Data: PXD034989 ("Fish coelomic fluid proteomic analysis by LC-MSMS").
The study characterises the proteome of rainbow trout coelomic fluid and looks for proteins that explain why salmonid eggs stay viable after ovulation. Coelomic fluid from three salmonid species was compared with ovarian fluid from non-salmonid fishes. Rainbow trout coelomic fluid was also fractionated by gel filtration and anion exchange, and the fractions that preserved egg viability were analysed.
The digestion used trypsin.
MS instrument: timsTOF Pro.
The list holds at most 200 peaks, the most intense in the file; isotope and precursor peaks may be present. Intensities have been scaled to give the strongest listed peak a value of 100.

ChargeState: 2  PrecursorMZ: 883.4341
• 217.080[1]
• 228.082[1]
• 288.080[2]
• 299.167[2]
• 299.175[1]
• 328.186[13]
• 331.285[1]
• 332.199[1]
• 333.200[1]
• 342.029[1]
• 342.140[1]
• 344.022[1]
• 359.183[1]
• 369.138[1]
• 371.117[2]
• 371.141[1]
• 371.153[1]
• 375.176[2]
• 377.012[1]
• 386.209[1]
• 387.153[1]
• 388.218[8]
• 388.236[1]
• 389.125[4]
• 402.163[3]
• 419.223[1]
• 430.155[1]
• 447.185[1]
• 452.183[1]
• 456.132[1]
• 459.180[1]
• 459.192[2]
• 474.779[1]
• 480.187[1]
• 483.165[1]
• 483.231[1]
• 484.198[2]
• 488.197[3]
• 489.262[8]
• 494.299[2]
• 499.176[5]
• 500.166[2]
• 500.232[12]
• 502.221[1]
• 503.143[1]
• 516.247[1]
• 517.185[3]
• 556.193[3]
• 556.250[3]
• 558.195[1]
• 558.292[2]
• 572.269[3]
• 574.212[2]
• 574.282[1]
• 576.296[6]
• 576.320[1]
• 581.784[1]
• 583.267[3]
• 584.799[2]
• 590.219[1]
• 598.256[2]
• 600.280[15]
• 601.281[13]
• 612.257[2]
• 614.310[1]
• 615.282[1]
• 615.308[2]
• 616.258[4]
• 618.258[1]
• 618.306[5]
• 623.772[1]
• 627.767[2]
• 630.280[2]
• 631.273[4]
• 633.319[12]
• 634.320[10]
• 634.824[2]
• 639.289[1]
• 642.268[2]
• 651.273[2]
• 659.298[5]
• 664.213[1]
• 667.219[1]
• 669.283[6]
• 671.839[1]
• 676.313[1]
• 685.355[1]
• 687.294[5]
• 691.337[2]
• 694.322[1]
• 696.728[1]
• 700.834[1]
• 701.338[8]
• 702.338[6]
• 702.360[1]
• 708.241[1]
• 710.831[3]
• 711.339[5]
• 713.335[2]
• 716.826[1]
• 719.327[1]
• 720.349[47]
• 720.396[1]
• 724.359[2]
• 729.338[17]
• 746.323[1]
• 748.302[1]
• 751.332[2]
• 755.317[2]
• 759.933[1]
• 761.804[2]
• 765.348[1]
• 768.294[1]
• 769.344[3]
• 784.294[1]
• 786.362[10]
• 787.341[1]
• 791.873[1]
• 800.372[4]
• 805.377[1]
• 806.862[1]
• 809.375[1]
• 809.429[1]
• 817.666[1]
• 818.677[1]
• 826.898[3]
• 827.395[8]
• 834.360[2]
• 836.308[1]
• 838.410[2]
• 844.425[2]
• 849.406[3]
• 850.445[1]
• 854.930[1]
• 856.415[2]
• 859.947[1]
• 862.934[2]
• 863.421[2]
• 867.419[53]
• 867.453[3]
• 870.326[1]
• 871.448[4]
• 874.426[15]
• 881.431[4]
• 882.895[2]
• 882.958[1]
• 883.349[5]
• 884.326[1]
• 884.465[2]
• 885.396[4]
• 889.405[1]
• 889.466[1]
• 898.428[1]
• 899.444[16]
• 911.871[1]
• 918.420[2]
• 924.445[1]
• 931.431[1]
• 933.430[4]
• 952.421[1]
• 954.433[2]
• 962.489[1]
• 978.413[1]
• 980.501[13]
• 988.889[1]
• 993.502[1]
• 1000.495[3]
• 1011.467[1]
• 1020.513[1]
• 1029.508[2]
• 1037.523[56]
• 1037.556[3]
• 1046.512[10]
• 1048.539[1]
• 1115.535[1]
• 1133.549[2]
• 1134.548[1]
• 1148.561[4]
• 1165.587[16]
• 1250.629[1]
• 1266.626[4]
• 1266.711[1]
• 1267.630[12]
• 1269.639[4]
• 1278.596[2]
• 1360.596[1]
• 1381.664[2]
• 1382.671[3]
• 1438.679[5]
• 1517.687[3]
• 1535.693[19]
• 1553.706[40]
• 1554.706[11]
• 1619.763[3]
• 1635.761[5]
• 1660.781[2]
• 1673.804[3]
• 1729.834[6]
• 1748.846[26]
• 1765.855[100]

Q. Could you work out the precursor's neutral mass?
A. Applying (m/z − 1.00728) × 2 yields 1764.854 Da.

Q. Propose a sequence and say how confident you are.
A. IVDGDTQGLFSGSTGPSK (0.99)

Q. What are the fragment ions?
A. 1765.86: p | 1037.52: y11 | 867.42: y9 | 720.35: y8 | 1553.71: y16 | 1535.69: y16-18 | 729.34: b7 | 899.44: b9 | 1165.59: y12 | 874.43: p-18^2 | 980.50: y10 | 328.19: b3 | 500.23: b5 | 633.32: y7 | 1554.71: y16 13C | 786.36: b8 | 1046.51: b10 | 634.32: y7 13C | 489.26: y5 | 388.22: y4 | 576.30: y6 | 1438.68: y15 | 1635.76: y17-17 | 881.43: b9-18 | 1148.56: y12-17 | 1266.63: y13 | 871.45: a9 | 583.27: b6-18 | 826.90: y17^2 | 710.83: y15-18^2 | 402.16: int. GDTQ | 1619.76: b17 | 1382.67: y14 13C | 849.41: y9-18 | 1381.66: y14 | 288.08: int. DGD | 691.34: y14^2 | 558.29: y6-18 | 1133.55: b11 | 615.31: y7-18 | 1115.54: b11-18 | 962.49: y10-18 | 217.08: int. DT | 1134.55: b11 13C | 387.15: int. VDGD

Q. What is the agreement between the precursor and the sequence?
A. A theoretical m/z of 883.4338 puts the error at +0.4 ppm.